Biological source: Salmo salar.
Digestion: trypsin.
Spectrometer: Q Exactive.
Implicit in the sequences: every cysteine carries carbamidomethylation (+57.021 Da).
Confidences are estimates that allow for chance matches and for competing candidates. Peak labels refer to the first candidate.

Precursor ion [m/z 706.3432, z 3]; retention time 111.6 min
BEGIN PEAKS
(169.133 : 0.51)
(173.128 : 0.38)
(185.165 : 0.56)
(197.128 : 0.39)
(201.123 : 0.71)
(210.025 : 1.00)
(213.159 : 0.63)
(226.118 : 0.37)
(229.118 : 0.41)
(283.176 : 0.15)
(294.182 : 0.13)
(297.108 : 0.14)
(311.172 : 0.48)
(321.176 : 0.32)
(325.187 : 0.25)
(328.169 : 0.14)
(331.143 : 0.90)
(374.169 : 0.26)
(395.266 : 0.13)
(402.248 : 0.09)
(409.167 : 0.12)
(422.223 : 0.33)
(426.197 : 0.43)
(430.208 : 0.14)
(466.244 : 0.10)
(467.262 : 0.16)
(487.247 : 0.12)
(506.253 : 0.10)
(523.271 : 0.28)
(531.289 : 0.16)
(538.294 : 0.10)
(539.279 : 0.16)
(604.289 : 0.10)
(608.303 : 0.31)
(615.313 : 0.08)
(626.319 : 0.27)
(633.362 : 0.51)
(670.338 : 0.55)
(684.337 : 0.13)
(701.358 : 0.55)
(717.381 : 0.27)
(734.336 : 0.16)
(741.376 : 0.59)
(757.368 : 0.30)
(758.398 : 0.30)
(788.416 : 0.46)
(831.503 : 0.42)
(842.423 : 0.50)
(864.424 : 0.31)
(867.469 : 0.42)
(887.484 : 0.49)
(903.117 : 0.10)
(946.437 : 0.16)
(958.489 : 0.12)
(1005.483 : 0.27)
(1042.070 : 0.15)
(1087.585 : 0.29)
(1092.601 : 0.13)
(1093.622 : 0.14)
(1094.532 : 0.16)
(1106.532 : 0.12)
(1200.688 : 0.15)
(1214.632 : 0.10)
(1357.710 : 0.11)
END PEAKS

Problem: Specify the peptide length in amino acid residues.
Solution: The peptide has 19 residues.

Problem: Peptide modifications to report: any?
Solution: No, there is none to report.

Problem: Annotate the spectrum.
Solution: {"321.176": "y3+ +SSK", "422.223": "y4+ +T", "523.271": "y5+ +T", "670.338": "y6+ +F", "741.376": "y7+ +A", "842.423": "y8+ +T", "1005.483": "y9+ +Y", "1106.532": "y10+ +T", "538.294": "b6+", "701.358": "b7+ +Y", "864.424": "b8+ +Y", "684.337": "b7-NH3+", "1094.532": "b10-H2O+", "311.172": "internal PVN", "467.262": "internal PVNGV"}

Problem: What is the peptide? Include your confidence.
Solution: APVNGVYYFTYTAFTTSSK (99%)

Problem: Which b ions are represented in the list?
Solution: b6, b7 and b8.

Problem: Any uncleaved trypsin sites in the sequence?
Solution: Zero.

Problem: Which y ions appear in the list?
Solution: y3, y4, y5, y6, y7, y8, y9 and y10.